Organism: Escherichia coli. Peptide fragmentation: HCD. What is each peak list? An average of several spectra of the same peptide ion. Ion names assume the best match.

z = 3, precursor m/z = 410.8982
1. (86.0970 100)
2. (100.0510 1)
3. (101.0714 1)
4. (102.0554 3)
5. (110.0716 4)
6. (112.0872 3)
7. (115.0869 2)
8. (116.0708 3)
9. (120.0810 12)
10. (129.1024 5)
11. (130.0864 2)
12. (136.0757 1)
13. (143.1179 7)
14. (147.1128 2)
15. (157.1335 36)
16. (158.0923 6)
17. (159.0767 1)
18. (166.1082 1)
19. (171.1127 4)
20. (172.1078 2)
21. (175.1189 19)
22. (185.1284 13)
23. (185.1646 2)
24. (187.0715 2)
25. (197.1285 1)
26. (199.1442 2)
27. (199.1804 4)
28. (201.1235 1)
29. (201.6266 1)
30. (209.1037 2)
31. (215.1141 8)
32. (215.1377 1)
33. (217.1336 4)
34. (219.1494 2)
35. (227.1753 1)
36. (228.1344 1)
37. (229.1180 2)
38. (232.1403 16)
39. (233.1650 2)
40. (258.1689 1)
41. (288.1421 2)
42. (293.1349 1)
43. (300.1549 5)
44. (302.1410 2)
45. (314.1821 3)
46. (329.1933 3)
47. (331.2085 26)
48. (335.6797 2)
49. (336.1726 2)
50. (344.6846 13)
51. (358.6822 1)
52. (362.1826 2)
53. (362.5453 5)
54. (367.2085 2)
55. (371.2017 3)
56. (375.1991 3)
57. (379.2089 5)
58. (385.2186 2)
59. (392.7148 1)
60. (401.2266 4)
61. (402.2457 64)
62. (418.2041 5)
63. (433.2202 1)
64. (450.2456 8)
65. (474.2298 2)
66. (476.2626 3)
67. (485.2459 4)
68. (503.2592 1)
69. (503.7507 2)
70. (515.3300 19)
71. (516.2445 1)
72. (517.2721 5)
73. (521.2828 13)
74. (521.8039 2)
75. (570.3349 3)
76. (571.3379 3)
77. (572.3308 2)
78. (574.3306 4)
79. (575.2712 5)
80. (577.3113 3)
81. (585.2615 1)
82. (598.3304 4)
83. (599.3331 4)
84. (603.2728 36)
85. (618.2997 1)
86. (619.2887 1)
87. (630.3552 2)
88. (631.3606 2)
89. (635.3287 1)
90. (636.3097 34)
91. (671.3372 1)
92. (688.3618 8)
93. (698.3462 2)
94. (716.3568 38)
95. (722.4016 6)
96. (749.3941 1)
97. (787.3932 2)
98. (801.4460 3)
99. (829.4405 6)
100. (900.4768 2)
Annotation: 175.1189: y1 +R | 232.1403: y2 +G | 331.2085: y3 +V | 166.1082: y3^2 | 402.2457: y4 +A | 201.6266: y4^2 | 515.3300: y5 +L | 258.1689: y5^2 | 521.8039: y9^2 | 572.3308: y10^2 +T | 474.2298: b4 | 603.2728: b5 +E | 302.1410: b5^2 | 716.3568: b6 +L | 358.6822: b6^2 | 829.4405: b7 +L | 900.4768: b8 +A | 158.0923: y1-NH3 | 215.1141: y2-NH3 | 314.1821: y3-NH3 | 385.2186: y4-NH3 | 585.2615: b5-H2O | 293.1349: b5-H2O^2 | 698.3462: b6-H2O | 575.2712: a5 | 688.3618: a6 | 801.4460: a7 | 143.1179: int. AV-CO | 157.1335: int. LA-CO | 171.1127: int. AV | 185.1284: int. LA | 199.1804: int. LL-CO | 227.1753: int. LL | 228.1344: int. AVG | 516.2445: int. TREE | 86.0970: Imm-L/I | 102.0554: Imm-E | 112.0872: Imm-R-NH3
Call: STREELLAVGR (99%)
Molecular formula: C51H91N17O18; Explained intensity: 67%; Taxon: Escherichia coli; Order not shown by the fragments: R3-E4